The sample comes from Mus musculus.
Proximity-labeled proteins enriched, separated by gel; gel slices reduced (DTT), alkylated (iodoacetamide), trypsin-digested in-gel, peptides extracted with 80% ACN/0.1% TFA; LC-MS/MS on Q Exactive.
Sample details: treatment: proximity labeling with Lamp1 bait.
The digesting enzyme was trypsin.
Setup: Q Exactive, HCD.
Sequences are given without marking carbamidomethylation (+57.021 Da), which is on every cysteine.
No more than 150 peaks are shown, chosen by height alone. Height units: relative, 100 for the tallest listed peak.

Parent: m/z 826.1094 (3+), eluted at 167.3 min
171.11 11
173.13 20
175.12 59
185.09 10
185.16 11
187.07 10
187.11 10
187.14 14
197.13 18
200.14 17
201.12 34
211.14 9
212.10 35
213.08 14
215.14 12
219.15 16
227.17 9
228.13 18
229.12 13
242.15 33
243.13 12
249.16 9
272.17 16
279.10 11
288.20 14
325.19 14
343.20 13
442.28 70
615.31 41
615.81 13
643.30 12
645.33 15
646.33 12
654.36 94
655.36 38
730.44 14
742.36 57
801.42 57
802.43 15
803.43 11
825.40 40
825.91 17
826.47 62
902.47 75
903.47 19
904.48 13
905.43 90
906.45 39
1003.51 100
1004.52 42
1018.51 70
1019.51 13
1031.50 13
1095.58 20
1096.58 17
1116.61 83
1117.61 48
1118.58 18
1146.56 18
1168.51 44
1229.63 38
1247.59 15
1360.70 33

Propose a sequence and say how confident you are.
ERDLEVYLQTLLTTFPDVAPR
Confidence: 99%

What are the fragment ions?
171.11 = int(VA); 175.12 = y1; 185.09 = int(PD-CO); 187.14 = int(TL-CO); 197.13 = int(TL-H2O); 201.12 = int(DL-CO); 213.08 = int(PD); 215.14 = int(TL); 227.17 = int(LL); 229.12 = int(DL); 242.15 = int(LQ); 243.13 = int(LE); 272.17 = y2; 343.20 = y3; 442.28 = y4; 615.31 = b10-H2O^2; 615.81 = b10-H2O^2 13C; 643.30 = b5; 654.36 = y6; 655.36 = y6 13C; 742.36 = b6; 801.42 = y7; 802.43 = y7 13C; 803.43 = y7 13C2; 902.47 = y8; 903.47 = y8 13C; 904.48 = y8 13C2; 905.43 = b7; 1003.51 = y9; 1004.52 = y9 13C; 1018.51 = b8; 1019.51 = b8 13C; 1116.61 = y10; 1117.61 = y10 13C; 1118.58 = a9; 1146.56 = b9; 1229.63 = b10-H2O; 1247.59 = b10; 1360.70 = b11

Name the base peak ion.
You are looking at y9 at m/z 1003.51, which corresponds to the last 9 residues (TTFPDVAPR), charge 1+.